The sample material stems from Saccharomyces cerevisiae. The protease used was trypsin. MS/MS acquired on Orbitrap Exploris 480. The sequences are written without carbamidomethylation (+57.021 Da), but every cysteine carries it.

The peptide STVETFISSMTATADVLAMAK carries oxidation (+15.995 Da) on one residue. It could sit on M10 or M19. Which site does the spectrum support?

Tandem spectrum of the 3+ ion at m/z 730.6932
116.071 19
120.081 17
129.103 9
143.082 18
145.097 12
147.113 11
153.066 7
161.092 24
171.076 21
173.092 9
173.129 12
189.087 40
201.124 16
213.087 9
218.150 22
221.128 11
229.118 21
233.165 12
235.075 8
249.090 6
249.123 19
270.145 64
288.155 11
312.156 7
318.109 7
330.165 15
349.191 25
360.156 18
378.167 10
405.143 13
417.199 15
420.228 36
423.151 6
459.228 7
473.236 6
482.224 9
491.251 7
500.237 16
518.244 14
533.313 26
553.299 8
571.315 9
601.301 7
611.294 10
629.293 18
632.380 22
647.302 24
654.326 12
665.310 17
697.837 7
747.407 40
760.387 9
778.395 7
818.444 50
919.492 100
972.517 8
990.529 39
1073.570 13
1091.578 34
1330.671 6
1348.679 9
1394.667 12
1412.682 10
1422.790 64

The modification is assigned to M10: STVETFISSM[Oxidation]TATADVLAMAK. M10 fits y7 at 747.407, y8 at 818.444 and y9 at 919.492; the alternative, M19, fails to.

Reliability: confident, 99%
Fragment matches:
  120.081 imm F
  129.103 y1-H2O
  145.097 int. TA-CO
  147.113 y1
  161.092 a2
  171.076 b2-H2O
  173.092 int. TA
  189.087 b2
  201.124 y2-NH3
  218.150 y2
  221.128 int. TF-CO
  229.118 int. VE
  235.075 int. SM[Oxidation]
  249.090 int. M[Oxidation]T
  249.123 int. TF
  270.145 b3-H2O
  288.155 b3
  312.156 int. TVE-H2O
  330.165 int. TVE
  349.191 y3
  360.156 int. ETF-H2O
  378.167 int. ETF
  417.199 b4
  420.228 y4
  423.151 int. SSM[Oxidation]T
  491.251 int. ETFI
  500.237 b5-H2O
  518.244 b5
  533.313 y5
  611.294 y12-NH3(2+)
  632.380 y6
  647.302 b6-H2O
  654.326 y13-H2O(2+)
  665.310 b6
  697.837 y14-H2O(2+)
  747.407 y7
  760.387 b7-H2O
  778.395 b7
  818.444 y8
  919.492 y9
  972.517 y10-H2O
  990.529 y10
  1073.570 y11-H2O
  1091.578 y11
  1348.679 y14-CH4SO
  1394.667 y14-H2O
  1412.682 y14